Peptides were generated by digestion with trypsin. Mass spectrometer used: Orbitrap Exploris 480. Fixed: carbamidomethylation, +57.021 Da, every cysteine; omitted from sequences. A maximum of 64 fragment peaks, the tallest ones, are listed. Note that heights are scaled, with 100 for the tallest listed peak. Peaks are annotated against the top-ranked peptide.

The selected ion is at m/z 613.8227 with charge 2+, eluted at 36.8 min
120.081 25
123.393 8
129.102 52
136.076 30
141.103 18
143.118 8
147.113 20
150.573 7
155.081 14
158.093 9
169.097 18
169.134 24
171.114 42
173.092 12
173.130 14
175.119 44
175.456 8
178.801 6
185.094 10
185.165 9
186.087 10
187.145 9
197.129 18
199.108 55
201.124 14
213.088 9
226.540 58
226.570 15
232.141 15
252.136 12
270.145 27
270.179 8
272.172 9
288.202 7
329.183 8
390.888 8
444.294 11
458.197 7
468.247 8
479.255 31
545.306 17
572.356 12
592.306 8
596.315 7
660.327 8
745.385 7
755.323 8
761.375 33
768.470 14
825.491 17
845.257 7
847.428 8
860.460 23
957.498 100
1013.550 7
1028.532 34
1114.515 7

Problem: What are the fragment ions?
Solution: {"y1": 175.119, "y5": 545.306, "y6": 660.327, "y7": 761.375, "y8": 860.460, "y9": 957.498, "y9^2": 479.255, "y10": 1028.532, "b2": 199.108, "b3": 270.145, "y1-NH3": 158.093, "b3-H2O": 252.136, "a2": 171.114, "int PA-CO": 141.103, "int PA": 169.097, "int PV-CO": 169.134, "int VT-CO": 173.130, "int PV": 197.129, "int VT": 201.124}

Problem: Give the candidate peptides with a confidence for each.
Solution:
1) TPAPVTDIEGAR	0.99